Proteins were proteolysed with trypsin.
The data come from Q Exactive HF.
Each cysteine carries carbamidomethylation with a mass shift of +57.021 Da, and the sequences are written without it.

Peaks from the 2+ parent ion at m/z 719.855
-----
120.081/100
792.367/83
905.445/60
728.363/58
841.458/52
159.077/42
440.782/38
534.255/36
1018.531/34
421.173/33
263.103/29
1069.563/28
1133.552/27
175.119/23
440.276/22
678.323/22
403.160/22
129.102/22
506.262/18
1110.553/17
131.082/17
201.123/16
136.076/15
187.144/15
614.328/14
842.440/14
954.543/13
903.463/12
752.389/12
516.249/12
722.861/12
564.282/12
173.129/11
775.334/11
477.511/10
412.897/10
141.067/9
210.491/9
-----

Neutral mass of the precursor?
Neutral mass = 2 × (m/z − 1.00728) = 1437.695 Da.

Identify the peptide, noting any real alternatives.
SAFDLINNELM[+15.9949]R (prob. 99%)

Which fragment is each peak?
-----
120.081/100 immonium F
792.367/83 y6
905.445/60 y7
728.363/58 y6-CH4SO
841.458/52 y7-CH4SO
159.077/42 b2
440.782/38 unassigned
534.255/36 b5
1018.531/34 y8
421.173/33 b4
263.103/29 FD internal
1069.563/28 y9-CH4SO
1133.552/27 y9
175.119/23 y1
440.276/22 unassigned
678.323/22 y5
403.160/22 b4-H2O
129.102/22 unassigned
506.262/18 a5
1110.553/17 unassigned
131.082/17 a2
201.123/16 unassigned
136.076/15 unassigned
187.144/15 unassigned
614.328/14 y5-CH4SO
842.440/14 unassigned
954.543/13 unassigned
903.463/12 unassigned
752.389/12 unassigned
516.249/12 b5-H2O
722.861/12 unassigned
564.282/12 y4
173.129/11 unassigned
775.334/11 y6-NH3
477.511/10 unassigned
412.897/10 unassigned
141.067/9 b2-H2O
210.491/9 unassigned
-----

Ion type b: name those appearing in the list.
b2, b4 and b5.

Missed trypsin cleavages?
No.

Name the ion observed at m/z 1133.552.
m/z 1133.552 is labelled y9, which refers to the last 9 residues (DLINNELMR), charge 1+.

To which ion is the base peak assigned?
m/z 120.081 = immonium F; the immonium ion of phenylalanine.